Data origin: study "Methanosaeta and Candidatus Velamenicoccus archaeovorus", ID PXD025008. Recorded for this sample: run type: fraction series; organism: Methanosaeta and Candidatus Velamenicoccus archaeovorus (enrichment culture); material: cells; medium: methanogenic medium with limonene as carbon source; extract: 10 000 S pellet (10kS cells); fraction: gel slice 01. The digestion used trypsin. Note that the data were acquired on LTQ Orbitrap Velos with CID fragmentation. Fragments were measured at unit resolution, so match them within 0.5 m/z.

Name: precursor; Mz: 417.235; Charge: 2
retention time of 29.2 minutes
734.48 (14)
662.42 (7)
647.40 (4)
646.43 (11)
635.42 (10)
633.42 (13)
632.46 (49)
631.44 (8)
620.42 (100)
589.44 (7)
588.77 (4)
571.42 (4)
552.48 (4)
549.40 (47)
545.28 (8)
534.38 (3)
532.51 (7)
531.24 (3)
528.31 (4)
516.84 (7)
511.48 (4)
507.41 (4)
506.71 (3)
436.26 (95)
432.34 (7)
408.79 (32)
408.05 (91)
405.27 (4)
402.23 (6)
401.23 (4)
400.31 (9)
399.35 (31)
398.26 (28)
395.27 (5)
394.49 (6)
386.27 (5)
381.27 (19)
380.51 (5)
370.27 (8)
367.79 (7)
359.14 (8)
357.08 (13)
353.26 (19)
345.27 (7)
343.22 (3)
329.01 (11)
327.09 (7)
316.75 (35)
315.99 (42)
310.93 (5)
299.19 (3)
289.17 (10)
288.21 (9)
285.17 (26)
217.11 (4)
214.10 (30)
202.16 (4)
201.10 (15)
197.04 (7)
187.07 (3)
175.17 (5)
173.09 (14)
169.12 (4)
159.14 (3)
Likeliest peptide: VNALFNR, probability 0.99
Modifications: none
Molecular formula: C37H60N12O10
Theoretical neutral mass: 832.4555 Da
Bonds covered: 6 of 6
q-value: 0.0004
Precursor neutral mass: 832.455 Da
Ion assignments:
734.48 (14) (y6)
662.42 (7) (?)
647.40 (4) (?)
646.43 (11) (?)
635.42 (10) (?)
633.42 (13) (?)
632.46 (49) (?)
631.44 (8) (?)
620.42 (100) (y5)
589.44 (7) (?)
588.77 (4) (?)
571.42 (4) (?)
552.48 (4) (?)
549.40 (47) (y4)
545.28 (8) (b5)
534.38 (3) (?)
532.51 (7) (?)
531.24 (3) (?)
528.31 (4) (b5-NH3)
516.84 (7) (?)
511.48 (4) (?)
507.41 (4) (?)
506.71 (3) (?)
436.26 (95) (y3)
432.34 (7) (?)
408.79 (32) (?)
408.05 (91) (precursor-H2O^2)
405.27 (4) (?)
402.23 (6) (?)
401.23 (4) (?)
400.31 (9) (?)
399.35 (31) (?)
398.26 (28) (b4)
395.27 (5) (?)
394.49 (6) (?)
386.27 (5) (?)
381.27 (19) (b4-NH3)
380.51 (5) (?)
370.27 (8) (a4)
367.79 (7) (?)
359.14 (8) (?)
357.08 (13) (?)
353.26 (19) (?)
345.27 (7) (?)
343.22 (3) (?)
329.01 (11) (?)
327.09 (7) (?)
316.75 (35) (?)
315.99 (42) (?)
310.93 (5) (?)
299.19 (3) (?)
289.17 (10) (y2)
288.21 (9) (?)
285.17 (26) (b3)
217.11 (4) (?)
214.10 (30) (b2)
202.16 (4) (?)
201.10 (15) (?)
197.04 (7) (b2-NH3)
187.07 (3) (?)
175.17 (5) (y1)
173.09 (14) (?)
169.12 (4) (?)
159.14 (3) (?)